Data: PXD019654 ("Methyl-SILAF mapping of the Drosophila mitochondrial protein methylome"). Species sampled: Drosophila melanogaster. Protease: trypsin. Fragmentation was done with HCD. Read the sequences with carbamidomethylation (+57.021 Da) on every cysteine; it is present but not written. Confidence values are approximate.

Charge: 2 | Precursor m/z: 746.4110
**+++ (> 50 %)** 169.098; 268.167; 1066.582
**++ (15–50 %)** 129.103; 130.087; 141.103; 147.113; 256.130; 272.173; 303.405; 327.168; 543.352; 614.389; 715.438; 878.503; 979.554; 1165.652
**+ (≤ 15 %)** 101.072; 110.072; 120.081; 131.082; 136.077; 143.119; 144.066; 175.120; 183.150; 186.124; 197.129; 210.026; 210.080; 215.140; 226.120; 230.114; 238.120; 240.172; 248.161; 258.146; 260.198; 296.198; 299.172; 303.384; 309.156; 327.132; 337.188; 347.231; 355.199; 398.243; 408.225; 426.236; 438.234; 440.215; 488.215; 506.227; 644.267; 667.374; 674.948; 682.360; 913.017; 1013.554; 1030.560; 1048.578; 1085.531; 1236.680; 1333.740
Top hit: SAPAVSTYTAPVVTK, 0.99
Mods: none | Chemical formula: C67H110N16O22 | Calculated mass: 1490.7981 Da | Share of listed intensity explained: 73% | Bonds covered: 12 of 14 | From protein: RE22786p (Dmel\CG32603, Q8IR57) | Cleavage: one end was not made by the enzyme
Matched peaks: 129.103 y1-H2O; 130.087 y1-NH3; 131.082 a2; 136.077 imm Y; 141.103 internal AP-CO; 147.113 y1; 169.098 internal AP; 197.129 internal PV; 238.120 b3-H2O; 248.161 y2; 256.130 b3; 258.146 internal AVS; 268.167 internal PAV; 296.198 internal PVV; 299.172 a4; 309.156 b4-H2O; 327.168 b4; 347.231 y3; 355.199 internal PAVS; 398.243 a5; 408.225 b5-H2O; 426.236 b5; 543.352 y5; 614.389 y6; 667.374 y13++; 715.438 y7; 878.503 y8; 979.554 y9; 1048.578 y10-H2O; 1066.582 y10; 1165.652 y11; 1236.680 y12; 1333.740 y13